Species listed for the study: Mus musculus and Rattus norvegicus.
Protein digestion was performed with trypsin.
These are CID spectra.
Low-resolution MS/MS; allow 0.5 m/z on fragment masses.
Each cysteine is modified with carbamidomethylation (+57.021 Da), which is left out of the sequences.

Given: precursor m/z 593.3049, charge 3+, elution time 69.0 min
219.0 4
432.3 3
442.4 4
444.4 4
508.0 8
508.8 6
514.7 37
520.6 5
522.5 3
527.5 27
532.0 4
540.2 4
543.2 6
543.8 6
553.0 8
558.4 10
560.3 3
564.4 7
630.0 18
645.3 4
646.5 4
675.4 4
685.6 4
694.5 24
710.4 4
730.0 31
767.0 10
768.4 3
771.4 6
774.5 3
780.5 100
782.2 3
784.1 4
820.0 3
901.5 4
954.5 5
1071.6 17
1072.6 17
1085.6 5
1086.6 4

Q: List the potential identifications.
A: SMTAELEELVDKASVR (confidence 0.99)

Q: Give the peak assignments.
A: y4 432.3, y5 +K 560.3, y6 +D 675.4, y7 +V 774.5, y8^2 +L 444.4, y9^2 +E 508.8, y11^2 +LE 630.0, y12^2 +E 694.5, y13^2 +A 730.0, y14^2 +T 780.5, b2 +SM 219.0, y14-H2O^3 514.7, y15-H2O^3 558.4, b10-H2O 1085.6, b10-H2O 13C 1086.6

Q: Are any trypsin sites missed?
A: 1: after K12.

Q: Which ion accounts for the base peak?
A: m/z 780.5 is labelled y14^2, which refers to the last 14 residues (TAELEELVDKASVR), charge 2+.

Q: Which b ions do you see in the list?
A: b2.